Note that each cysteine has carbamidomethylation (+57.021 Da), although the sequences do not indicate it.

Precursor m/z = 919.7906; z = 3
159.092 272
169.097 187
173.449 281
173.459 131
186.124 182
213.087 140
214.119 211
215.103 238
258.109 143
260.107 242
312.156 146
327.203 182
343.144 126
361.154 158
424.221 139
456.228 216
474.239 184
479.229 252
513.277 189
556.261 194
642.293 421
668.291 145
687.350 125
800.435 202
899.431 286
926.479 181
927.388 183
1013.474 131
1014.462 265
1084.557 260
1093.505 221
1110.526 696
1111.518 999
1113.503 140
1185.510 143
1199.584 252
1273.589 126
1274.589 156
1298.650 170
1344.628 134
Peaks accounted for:
y10	1110.526
y5	642.293
y8	899.431
y4	479.229
b2	260.107
y10-17	1093.505
b4-18	456.228
int. VN	214.119
b7	800.435
b4	474.239
int. IVN	327.203
int. VN-28	186.124
b9-18	926.479
b3	361.154
y11 13C	1274.589
int. AGE	258.109
y12	1344.628
y9	1013.474
b3-18	343.144
y11	1273.589
b6	687.350
Possible identities:
* VCTIVNIGSVAGEIAYPNGSIYCATK, probability 0.90
Modified residues: only the fixed ones
Calculated mass: 2756.3513 Da
Precursor mass error: -0.5 ppm
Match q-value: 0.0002
Protein's organism: Fusobacterium nucleatum
Order not fixed by the main ion series: V1-C2, V5-N6, G8-I14, G19-I21, C23-K26

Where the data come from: Organism of origin: Fusobacterium nucleatum subsp. nucleatum ATCC 23726. Conditions of this sample: strain: ATCC 23726; material: cells; genome: NZ_CP028109.1. The peptides result from digestion with trypsin. Instrument: Orbitrap Fusion (fragmentation by HCD).